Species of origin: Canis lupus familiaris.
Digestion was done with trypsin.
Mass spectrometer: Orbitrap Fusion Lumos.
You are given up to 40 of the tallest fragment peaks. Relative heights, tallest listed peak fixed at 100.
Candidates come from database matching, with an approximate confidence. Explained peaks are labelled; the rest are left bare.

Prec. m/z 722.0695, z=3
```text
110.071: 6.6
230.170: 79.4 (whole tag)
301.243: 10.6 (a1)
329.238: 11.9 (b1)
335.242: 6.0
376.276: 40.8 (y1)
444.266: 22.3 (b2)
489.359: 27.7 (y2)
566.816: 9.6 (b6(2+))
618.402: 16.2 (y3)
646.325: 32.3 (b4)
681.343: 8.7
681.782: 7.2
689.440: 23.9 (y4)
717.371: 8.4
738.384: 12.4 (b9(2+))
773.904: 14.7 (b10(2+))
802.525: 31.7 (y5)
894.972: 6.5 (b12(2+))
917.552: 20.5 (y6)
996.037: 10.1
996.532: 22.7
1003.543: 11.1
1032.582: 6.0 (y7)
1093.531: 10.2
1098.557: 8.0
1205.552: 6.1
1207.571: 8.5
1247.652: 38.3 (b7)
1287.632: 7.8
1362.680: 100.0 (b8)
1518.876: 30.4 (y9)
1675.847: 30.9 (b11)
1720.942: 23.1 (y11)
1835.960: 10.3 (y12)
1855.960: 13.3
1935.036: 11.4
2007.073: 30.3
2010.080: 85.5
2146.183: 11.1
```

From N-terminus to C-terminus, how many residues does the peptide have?
13 residues.

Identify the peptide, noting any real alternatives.
(tmt)-VDSDK(tmt)EDDIAELK(tmt)
Match confidence: 99%

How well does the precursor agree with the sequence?
The error is -0.6 ppm relative to the theoretical m/z of 722.0699.

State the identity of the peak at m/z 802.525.
At m/z 802.525 the ion is y5, which denotes the last 5 residues (IAELK), charge 1+.

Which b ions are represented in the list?
b1, b2, b4, b6, b7, b8, b9, b10, b11 and b12.

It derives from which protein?
Rap1 GTPase-GDP dissociation stimulator 1 (RAP1GDS1, A0A8P0NCD0), residues 599 to 611; the same sequence is also encoded elsewhere (other genes: 8).